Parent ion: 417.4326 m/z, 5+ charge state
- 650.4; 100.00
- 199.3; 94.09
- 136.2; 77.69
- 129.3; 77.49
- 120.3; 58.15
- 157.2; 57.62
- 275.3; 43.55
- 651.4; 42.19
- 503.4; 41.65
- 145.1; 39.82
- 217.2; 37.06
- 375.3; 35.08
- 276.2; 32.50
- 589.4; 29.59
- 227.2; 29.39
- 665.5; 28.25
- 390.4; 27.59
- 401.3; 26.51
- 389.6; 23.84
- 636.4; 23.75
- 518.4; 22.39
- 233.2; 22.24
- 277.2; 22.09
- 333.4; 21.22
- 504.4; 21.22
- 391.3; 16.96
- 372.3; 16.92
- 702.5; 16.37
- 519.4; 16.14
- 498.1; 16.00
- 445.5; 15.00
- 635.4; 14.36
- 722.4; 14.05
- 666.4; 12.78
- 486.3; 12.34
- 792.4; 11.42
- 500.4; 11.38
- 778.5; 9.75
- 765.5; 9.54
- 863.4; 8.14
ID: LIYEEKLEASELFKDKK - high, 99%
Modified residues: none; Elemental formula: C96H155N21O30; Calculated monoisotopic mass: 2082.1249 Da; Mass error: +0.8 ppm; Share of listed intensity explained: 39%; Cleavages seen: 7 of 16; Observed mass: 2082.127 Da; Residues whose order the peaks leave open: Y3-L7, E8-A9, S10-E11, K14-D15
Interpreted peaks: 120.3 imm(F), 136.2 imm(Y), 199.3 a2, 227.2 b2, 275.3 y2, 333.4 y5++, 372.3 b3-H2O or y3-H2O, 390.4 y3 or b3, 445.5 b7++, 498.1 y8++, 500.4 y4-H2O, 518.4 y4, 665.5 y5, 666.4 y5 iso1, 778.5 y6

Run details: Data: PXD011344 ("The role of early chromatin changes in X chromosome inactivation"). Species of origin: Mus musculus. Nuclear extracts, anti-FLAG M2 magnetic bead IP, on-bead trypsin/LysC digestion, C18 StageTip desalting; nano-LC on 50 cm C18 column, 100 min gradient, Orbitrap Fusion with HCD fragmentation and ion trap MS2; label-free quantification. Sample details: strain: TX1072 female embryonic stem cell line or derived clone; material: embryonic stem cell nuclear extract; extract: anti-FLAG immunoprecipitation, on-bead digest. The proteins were cleaved with trypsin. Data were collected with HCD fragmentation on Orbitrap Fusion. Low-resolution MS/MS; allow 0.5 m/z on fragment masses.